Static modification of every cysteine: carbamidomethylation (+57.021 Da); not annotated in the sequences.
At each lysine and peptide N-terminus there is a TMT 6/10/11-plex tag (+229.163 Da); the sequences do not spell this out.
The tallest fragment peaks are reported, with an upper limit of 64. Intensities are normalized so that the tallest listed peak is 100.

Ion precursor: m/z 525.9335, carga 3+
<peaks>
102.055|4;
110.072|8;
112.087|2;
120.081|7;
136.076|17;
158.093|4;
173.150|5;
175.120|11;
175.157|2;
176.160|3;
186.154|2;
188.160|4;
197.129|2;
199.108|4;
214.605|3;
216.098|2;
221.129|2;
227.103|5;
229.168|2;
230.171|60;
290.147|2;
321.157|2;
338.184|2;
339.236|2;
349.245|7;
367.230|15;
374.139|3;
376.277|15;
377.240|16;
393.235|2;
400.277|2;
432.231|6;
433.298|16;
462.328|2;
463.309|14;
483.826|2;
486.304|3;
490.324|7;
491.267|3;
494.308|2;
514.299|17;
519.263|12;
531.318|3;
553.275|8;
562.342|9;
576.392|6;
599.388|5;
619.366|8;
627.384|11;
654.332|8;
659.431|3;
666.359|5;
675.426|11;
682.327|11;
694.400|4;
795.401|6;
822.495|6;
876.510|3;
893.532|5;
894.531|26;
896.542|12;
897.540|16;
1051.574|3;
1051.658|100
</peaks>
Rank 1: SDSYVELSQYR
Certainty: 99%
Mods: only the fixed ones
Elemental formula: C66[13C]4H107N16[15N]O24
Monoisotopic mass: 1574.7779 Da
From protein: Nuclear cap-binding protein subunit 2 (NCBP2, P52298)
Residues: 11-21
Neutral mass: 1574.779 Da
Order taken from the database: S1-D2, S8-Q9
Peaks accounted for: imm. E = 102.055 | imm. R-NH3 = 112.087 | imm. Y = 136.076 | y1-NH3 = 158.093 | y1 = 175.120 | whole tag = 230.171 | y2-NH3 = 321.157 | y2 = 338.184 | b2 = 432.231 | a3 = 491.267 | b3 = 519.263 | y4 = 553.275 | a4 = 654.332 | y5 = 666.359 | b4 = 682.327 | y6 = 795.401

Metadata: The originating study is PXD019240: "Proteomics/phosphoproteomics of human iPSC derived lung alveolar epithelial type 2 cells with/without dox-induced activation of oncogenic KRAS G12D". Sample species: Homo sapiens. Proteins were digested with trypsin. Analysis was carried out on Q Exactive HF-X. These are deconvoluted peaks, so an ion of higher charge, the precursor included, can appear at its 1+ m/z.